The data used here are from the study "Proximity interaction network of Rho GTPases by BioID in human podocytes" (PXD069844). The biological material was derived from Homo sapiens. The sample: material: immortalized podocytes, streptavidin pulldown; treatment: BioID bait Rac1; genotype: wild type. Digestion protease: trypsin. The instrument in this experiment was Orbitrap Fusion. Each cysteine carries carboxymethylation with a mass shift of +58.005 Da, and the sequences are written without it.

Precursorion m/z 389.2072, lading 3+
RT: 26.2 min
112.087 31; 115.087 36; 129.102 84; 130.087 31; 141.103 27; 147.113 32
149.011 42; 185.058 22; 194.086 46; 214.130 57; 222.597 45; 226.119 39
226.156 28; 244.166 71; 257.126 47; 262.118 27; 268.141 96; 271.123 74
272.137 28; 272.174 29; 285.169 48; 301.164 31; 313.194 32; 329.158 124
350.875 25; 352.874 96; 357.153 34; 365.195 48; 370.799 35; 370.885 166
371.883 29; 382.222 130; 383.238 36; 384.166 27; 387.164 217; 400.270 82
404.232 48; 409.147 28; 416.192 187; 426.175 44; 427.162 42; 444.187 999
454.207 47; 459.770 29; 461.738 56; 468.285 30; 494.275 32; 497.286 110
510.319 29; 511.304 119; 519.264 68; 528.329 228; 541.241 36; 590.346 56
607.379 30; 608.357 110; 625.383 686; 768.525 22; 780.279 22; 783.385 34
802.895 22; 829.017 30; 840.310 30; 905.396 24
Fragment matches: 147.113 -> y1+ | 244.166 -> y2+ | 400.270 -> y3+ | 528.329 -> y4+ | 625.383 -> y5+ | 313.194 -> y5++ | 468.285 -> y8++ | 387.164 -> b3+ | 194.086 -> b3++ | 444.187 -> b4+ | 222.597 -> b4++ | 541.241 -> b5+ | 271.123 -> b5++ | 129.102 -> y1-H2O+ | 130.087 -> y1-NH3+ | 226.156 -> y2-H2O+ | 383.238 -> y3-NH3+ | 510.319 -> y4-H2O+ | 511.304 -> y4-NH3+ | 608.357 -> y5-NH3+ | 459.770 -> y8-NH3++ | 426.175 -> b4-H2O+ | 427.162 -> b4-NH3+ | 262.118 -> b5-H2O++ | 416.192 -> a4+ | 214.130 -> int RG | 226.119 -> int PQ | 272.137 -> int DR | 285.169 -> int QR | 329.158 -> int DRG | 382.222 -> int PQR | 112.087 -> immonium R-NH3
Interpretation: DDRGPPQRPK
P(correct): 99%
Mods: none | Calculated mass: 1164.6000 Da | Explained intensity: 72% | Bonds covered: 8 of 9 | Protein match: Eukaryotic translation initiation factor 4B (EIF4B, P23588) | Residues: 324-333 | Taxon: Homo sapiens